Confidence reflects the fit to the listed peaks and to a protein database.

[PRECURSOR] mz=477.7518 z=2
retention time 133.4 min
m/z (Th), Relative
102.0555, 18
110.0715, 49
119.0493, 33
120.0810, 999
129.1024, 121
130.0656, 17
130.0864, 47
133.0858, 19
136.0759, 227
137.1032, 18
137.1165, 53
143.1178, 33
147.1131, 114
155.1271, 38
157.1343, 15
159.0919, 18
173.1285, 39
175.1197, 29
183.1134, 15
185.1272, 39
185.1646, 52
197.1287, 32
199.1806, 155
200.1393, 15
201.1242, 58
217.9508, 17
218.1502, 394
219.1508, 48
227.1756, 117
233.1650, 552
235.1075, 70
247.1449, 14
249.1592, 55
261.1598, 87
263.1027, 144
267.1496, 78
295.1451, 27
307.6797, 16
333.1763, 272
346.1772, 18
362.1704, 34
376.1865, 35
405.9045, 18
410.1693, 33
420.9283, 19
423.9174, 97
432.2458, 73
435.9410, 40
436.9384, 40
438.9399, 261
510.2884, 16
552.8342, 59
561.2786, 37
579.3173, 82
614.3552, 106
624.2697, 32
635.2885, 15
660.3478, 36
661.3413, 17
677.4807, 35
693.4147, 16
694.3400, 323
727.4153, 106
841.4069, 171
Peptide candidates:
1. LFDFVN[Deamidated]AK: confident, 99%
PTMs: deamidation on N6; Error: +3.4 ppm; Explained intensity: 63%; Residues whose order the peaks leave open: none
Peak assignments: 120.0810 imm. F | 129.1024 y1-H2O | 130.0864 y1-NH3 | 147.1131 y1 | 200.1393 y2-H2O | 201.1242 y2-NH3 | 218.1502 y2 | 219.1508 internal FV-CO | 233.1650 a2 | 235.1075 internal FD-CO | 247.1449 internal FV | 261.1598 b2 | 263.1027 internal FD | 333.1763 y3 | 362.1704 internal DFV | 376.1865 b3 | 410.1693 internal FDF | 432.2458 y4 | 579.3173 y5 | 694.3400 y6 | 841.4069 y7

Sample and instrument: The origin of the sample is Homo sapiens. The peptides come from proteins digested with trypsin. Fragment ions were generated by HCD.